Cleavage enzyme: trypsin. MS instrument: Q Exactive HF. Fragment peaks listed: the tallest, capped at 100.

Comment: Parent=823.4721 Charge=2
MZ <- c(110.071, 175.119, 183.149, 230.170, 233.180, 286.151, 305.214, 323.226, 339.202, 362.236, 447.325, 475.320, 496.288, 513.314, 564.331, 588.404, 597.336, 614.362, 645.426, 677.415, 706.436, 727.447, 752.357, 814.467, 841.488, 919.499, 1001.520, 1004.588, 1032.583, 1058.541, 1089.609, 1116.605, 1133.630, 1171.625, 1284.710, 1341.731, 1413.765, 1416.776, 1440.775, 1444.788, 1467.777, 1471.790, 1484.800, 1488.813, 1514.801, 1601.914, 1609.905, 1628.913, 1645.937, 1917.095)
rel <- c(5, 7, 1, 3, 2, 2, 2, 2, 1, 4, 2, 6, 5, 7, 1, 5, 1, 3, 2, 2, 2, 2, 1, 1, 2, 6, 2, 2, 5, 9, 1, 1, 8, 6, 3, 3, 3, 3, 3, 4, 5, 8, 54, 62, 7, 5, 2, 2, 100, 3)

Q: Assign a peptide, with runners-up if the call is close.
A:
1) (+304.21)-GLLGC(+57.02)NITPLQR (confident)

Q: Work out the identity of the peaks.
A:
175.12: y1
513.31: y4
614.36: y5
727.45: y6
841.49: y7
1001.52: y8
1058.54: y9
1171.63: y10
1284.71: y11
362.24: b1
475.32: b2
588.40: b3
645.43: b4
919.50: b6
1032.58: b7
1133.63: b8
286.15: y2-17
496.29: y4-17
597.34: y5-17
1116.61: b8-17
447.33: a2
1004.59: a7
814.47: parent-18(2+)
1645.94: parent
339.20: PLQ internal
305.21: tag ion

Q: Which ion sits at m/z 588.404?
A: m/z 588.404 = b3; the first 3 residues (GLL), charge 1+.